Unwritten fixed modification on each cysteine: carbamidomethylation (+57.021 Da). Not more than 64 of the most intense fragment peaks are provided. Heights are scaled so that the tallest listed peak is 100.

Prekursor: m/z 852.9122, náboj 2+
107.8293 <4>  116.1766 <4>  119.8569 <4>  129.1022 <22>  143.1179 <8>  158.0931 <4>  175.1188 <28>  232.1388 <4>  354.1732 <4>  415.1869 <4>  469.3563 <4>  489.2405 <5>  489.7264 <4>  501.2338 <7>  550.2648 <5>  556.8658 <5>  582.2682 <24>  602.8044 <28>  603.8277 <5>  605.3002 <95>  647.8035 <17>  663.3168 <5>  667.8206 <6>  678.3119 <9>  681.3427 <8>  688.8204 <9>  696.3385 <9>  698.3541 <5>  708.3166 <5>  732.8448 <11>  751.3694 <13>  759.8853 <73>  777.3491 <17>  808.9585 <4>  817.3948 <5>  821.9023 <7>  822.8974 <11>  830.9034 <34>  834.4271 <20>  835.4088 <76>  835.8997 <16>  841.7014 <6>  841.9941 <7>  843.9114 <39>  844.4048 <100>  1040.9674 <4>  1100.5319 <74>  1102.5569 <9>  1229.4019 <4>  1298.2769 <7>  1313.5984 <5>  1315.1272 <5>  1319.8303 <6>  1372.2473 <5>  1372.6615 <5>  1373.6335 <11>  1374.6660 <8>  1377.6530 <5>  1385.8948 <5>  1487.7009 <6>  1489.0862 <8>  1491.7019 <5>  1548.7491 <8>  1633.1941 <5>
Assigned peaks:
175.1188 → y1 +R
232.1388 → y2 +G
605.3002 → y6
777.3491 → y8 +GD
602.8044 → y12^2
759.8853 → y15^2 +KGE
501.2338 → b5
1100.5319 → b11
158.0931 → y1-17
1373.6335 → y14-17
751.3694 → y15-17^2
354.1732 → b4-18
678.3119 → b14-17^2
843.9114 → precursor-18^2
844.4048 → precursor-17^2
First choice: GEKGETGLRGDTGNTGR
Chance of being right: 0.90
Calculated mass: 1703.8187 Da
Explained intensity: 52%
Protein's organism: Mus musculus
Measured neutral mass: 1703.810 Da

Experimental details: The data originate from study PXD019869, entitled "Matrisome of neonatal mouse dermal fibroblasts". Source species: Mus musculus. Recorded for this sample: material: extracellular matrix deposited by neonatal dermal fibroblasts; genotype: wild type; extract: decellularized matrix, urea solubilized, deglycosylated, Lys-C/trypsin digest. The sample was digested using trypsin. Tandem mass spectra were obtained on LTQ Orbitrap Velos.